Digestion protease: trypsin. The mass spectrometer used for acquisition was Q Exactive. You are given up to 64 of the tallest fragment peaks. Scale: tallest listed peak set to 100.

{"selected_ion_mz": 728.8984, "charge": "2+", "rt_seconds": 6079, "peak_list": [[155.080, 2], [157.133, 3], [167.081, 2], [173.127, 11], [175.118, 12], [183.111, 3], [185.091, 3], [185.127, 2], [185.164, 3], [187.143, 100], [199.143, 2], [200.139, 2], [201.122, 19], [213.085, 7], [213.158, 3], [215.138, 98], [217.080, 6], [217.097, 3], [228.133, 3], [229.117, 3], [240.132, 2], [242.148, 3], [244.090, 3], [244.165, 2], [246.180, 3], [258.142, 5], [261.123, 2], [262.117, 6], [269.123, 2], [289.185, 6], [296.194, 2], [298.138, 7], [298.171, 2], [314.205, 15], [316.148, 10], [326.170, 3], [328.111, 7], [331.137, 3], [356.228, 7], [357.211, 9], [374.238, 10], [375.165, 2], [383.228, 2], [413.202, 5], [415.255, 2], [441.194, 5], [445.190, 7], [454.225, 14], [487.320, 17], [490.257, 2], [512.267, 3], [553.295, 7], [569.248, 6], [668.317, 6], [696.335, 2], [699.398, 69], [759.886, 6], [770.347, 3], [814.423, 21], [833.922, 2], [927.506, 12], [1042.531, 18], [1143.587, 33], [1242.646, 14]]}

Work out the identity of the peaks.
int(VT-CO) = 173.13, int(VT-H2O) = 183.11, int(DP-CO) = 185.09, int(LV-CO) = 185.16, a(2) = 187.14, int(QV-CO) = 200.14, int(VT) = 201.12, int(DP) = 213.09, int(LV) = 213.16, b(2) = 215.14, int(TD) = 217.08, int(QV) = 228.13, int(DI) = 229.12, int(IQ) = 242.15, y(2) = 246.18, b(3)-H2O = 296.19, int(VTD-H2O) = 298.14, b(3) = 314.21, int(VTD) = 316.15, int(IDP) = 326.17, int(DPD) = 328.11, y(3)-H2O = 356.23, y(3)-NH3 = 357.21, y(3) = 374.24, b(4) = 415.26, int(DIDP) = 441.19, int(TDID) = 445.19, int(PDIQ) = 454.23, y(4) = 487.32, b(5)-H2O = 512.27, int(PDIQV) = 553.30, y(6) = 699.40, y(7) = 814.42, y(8) = 927.51, y(9) = 1042.53, y(10) = 1143.59, y(11) = 1242.65

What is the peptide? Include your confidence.
TLVTDIDPDIQVK 99%